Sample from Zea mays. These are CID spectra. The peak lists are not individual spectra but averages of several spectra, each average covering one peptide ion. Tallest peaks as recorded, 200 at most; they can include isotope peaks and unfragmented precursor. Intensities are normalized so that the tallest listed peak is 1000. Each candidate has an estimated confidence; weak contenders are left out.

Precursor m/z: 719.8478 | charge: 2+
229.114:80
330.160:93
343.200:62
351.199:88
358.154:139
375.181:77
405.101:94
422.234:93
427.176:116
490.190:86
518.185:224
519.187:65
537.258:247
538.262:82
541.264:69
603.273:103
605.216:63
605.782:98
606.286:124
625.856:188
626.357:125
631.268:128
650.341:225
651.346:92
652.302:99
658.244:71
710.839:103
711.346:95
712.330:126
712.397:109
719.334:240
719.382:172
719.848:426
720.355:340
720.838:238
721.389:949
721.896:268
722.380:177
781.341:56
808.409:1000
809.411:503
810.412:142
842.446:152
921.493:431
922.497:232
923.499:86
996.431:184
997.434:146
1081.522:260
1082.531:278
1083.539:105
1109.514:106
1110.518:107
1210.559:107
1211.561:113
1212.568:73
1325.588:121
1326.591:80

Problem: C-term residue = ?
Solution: Lysine (K).

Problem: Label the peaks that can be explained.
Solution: 351.199: y3 +FGK, 422.234: y4 +A, 537.258: y5 +D, 650.341: y6 +I, 808.409: y8 +SA, 921.493: y9 +L, 1081.522: y10 +C(cam), 541.264: y10++, 1210.559: y11 +E, 605.782: y11++, 1325.588: y12 +D, 229.114: b2 +ID, 358.154: b3 +E, 518.185: b4 +C(cam), 631.268: b5 +L, 330.160: a3, 490.190: a4, 603.273: a5, 710.839: prec-H2O++, 719.848: prec++, 405.101: internal-DEC(cam), 519.187: b4 M+1, 538.262: y5 M+1, 606.286: y11++ M+1, 651.346: y6 M+1, 711.346: prec-H2O++ M+1, 720.355: prec++ M+1, 809.411: y8 M+1, 810.412: y8 M+2, 922.497: y9 M+1, 923.499: y9 M+2, 1082.531: y10 M+1, 1083.539: y10 M+2, 1211.561: y11 M+1, 1212.568: y11 M+2, 1326.591: y12 M+1

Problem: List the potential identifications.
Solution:
1. IDEC(cam)LSAIDAFGK [99%]

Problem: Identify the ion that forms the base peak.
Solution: m/z 808.409, ion y8, the last 8 residues (SAIDAFGK), charge 1+.

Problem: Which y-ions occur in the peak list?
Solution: y3, y4, y5, y6, y8, y9, y10, y11 and y12.